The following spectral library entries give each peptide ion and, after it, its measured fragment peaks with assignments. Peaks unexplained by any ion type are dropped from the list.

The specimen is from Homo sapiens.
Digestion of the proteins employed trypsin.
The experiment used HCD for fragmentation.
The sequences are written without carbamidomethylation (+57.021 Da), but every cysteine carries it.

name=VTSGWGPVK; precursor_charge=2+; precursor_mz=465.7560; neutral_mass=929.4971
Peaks
<peak mz="127.087" i="6"/> "GP-CO internal"
<peak mz="129.102" i="25"/> "y1-H2O"
<peak mz="130.086" i="19"/> "y1-NH3"
<peak mz="147.113" i="30"/> "y1"
<peak mz="155.082" i="11"/> "GP internal"
<peak mz="159.092" i="13"/> "W immonium"
<peak mz="161.092" i="4"/> "TS-CO internal"
<peak mz="169.134" i="14"/> "PV-CO internal"
<peak mz="171.077" i="5"/> "TS-H2O internal"
<peak mz="173.129" i="85"/> "a2"
<peak mz="183.113" i="21"/> "b2-H2O"
<peak mz="189.087" i="2"/> "TS internal"
<peak mz="197.129" i="8"/> "PV internal"
<peak mz="201.124" i="35"/> "b2"
<peak mz="228.170" i="2"/> "y2-H2O"
<peak mz="244.108" i="3"/> "GW internal"
<peak mz="246.182" i="4"/> "y2"
<peak mz="254.150" i="9"/> "GPV internal"
<peak mz="270.145" i="4"/> "b3-H2O"
<peak mz="301.130" i="1"/> "GWG internal"
<peak mz="313.129" i="3"/> "SGW-H2O internal"
<peak mz="325.224" i="5"/> "y3-H2O"
<peak mz="331.139" i="2"/> "SGW internal"
<peak mz="343.234" i="40"/> "y3"
<peak mz="356.693" i="2"/> "y7-H2O 2+"
<peak mz="382.246" i="4"/> "y4-H2O"
<peak mz="388.162" i="5"/> "SGWG internal"
<peak mz="400.256" i="60"/> "y4"
<peak mz="440.227" i="1"/> "WGPV internal"
<peak mz="586.336" i="21"/> "y5"
<peak mz="643.356" i="30"/> "y6"
<peak mz="712.377" i="7"/> "y7-H2O"
<peak mz="730.388" i="100"/> "y7"
<peak mz="813.428" i="3"/> "y8-H2O"
<peak mz="831.437" i="28"/> "y8"
Certainty: almost certain, 99%

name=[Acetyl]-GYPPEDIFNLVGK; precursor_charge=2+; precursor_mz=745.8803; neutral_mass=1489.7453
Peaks
<peak mz="120.081" i="2"/> "F immonium"
<peak mz="129.102" i="8"/> "y1-H2O"
<peak mz="130.086" i="3"/> "y1-NH3"
<peak mz="136.075" i="21"/> "Y immonium"
<peak mz="147.112" i="6"/> "y1"
<peak mz="186.124" i="4"/> "y2-H2O"
<peak mz="187.107" i="2"/> "y2-NH3"
<peak mz="195.113" i="2"/> "PP internal"
<peak mz="199.107" i="2"/> "PE-CO internal"
<peak mz="204.134" i="22"/> "y2"
<peak mz="227.102" i="3"/> "PE internal"
<peak mz="262.117" i="2"/> "FN internal"
<peak mz="263.102" i="3"/> "b2"
<peak mz="303.202" i="8"/> "y3"
<peak mz="324.155" i="4"/> "PPE internal"
<peak mz="342.128" i="3"/> "PED internal"
<peak mz="360.154" i="2"/> "b3"
<peak mz="375.202" i="2"/> "IFN internal"
<peak mz="416.286" i="3"/> "y4"
<peak mz="439.181" i="11"/> "PPED internal"
<peak mz="455.212" i="3"/> "PEDI internal"
<peak mz="488.285" i="1"/> "IFNL internal"
<peak mz="530.329" i="3"/> "y5"
<peak mz="552.266" i="6"/> "PPEDI internal"
<peak mz="566.305" i="20"/> "y10 2+"
<peak mz="602.276" i="1"/> "PEDIF internal"
<peak mz="605.819" i="1"/> "y11-H2O 2+"
<peak mz="606.323" i="2"/> "y11-NH3 2+"
<peak mz="614.831" i="100"/> "y11 2+"
<peak mz="677.396" i="6"/> "y6"
<peak mz="790.479" i="5"/> "y7"
<peak mz="796.348" i="3"/> "b7-H2O"
<peak mz="905.504" i="7"/> "y8"
<peak mz="1034.547" i="6"/> "y9"
<peak mz="1131.602" i="28"/> "y10"
<peak mz="1188.559" i="1"/> "b10"
<peak mz="1228.652" i="9"/> "y11"
Certainty: almost certain, 99%

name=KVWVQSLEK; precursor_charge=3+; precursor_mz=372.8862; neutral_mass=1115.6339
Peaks
<peak mz="129.103" i="100"/> "y1-H2O"
<peak mz="130.066" i="40"/> "y2-NH3 2+"
<peak mz="130.087" i="20"/> "y1-NH3"
<peak mz="147.113" i="68"/> "y1"
<peak mz="159.093" i="13"/> "W immonium"
<peak mz="200.177" i="7"/> "a2"
<peak mz="211.144" i="12"/> "b2-NH3"
<peak mz="228.170" i="12"/> "b2"
<peak mz="258.144" i="63"/> "y2-H2O"
<peak mz="276.156" i="61"/> "y2"
<peak mz="386.256" i="11"/> "a3"
<peak mz="389.239" i="11"/> "y3"
<peak mz="414.253" i="38"/> "b3"
<peak mz="476.273" i="83"/> "y4"
<peak mz="485.326" i="15"/> "a4"
<peak mz="513.320" i="36"/> "b4"
<peak mz="587.308" i="80"/> "y5-NH3"
<peak mz="604.332" i="9"/> "y5"
Certainty: almost certain, 99%